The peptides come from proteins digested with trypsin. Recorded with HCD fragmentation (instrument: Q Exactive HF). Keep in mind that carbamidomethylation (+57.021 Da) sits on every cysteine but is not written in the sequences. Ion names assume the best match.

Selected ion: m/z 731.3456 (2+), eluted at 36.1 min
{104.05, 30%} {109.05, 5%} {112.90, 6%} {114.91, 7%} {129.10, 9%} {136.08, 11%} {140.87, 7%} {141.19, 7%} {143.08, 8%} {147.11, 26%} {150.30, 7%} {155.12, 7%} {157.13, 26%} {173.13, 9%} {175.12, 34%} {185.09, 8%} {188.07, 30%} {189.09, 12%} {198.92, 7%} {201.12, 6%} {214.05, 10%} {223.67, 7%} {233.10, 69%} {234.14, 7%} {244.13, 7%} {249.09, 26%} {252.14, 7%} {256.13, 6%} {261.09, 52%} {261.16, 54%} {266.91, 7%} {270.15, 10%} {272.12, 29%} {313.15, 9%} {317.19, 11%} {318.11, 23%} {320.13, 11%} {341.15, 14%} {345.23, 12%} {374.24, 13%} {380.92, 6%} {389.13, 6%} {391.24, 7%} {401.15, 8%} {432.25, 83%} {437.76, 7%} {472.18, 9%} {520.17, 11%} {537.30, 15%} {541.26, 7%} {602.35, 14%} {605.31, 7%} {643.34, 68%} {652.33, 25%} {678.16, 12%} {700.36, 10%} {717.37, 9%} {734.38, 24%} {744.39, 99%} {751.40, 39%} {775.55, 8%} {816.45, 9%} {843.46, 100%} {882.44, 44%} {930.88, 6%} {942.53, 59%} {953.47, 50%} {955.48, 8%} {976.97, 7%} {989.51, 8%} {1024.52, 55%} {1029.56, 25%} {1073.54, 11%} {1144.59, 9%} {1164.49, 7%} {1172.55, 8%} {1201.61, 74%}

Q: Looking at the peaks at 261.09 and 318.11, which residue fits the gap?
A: The spacing of 57.02 matches glycine (G), whose residue mass is 57.02.

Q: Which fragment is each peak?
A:
* 175.12 = y1 +R
* 643.34 = y5
* 744.39 = y6 +T
* 843.46 = y7 +V
* 942.53 = y8 +V
* 1029.56 = y9 +S
* 1144.59 = y10 +N[Deamidated]
* 1201.61 = y11 +G
* 261.09 = b2 +ME
* 318.11 = b3 +G
* 520.17 = b5 +N[Deamidated]S
* 233.10 = a2
* 173.13 = int VT-CO
* 201.12 = int VT
* 389.13 = int EGN[Deamidated]S
* 104.05 = imm(M)

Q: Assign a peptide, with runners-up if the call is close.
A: MEGN[Deamidated]SVVTPEIER 98%
Likely co-fragmented peptide: STTM[Oxidation]AAMVDYINK, 2+, precursor 730.84. Ions: y1 147.11, b2 189.09, y2 261.16, y3 374.24, y4 537.30, y5 652.33, y6 751.40, y7 882.44, y8 953.47, y9 1024.52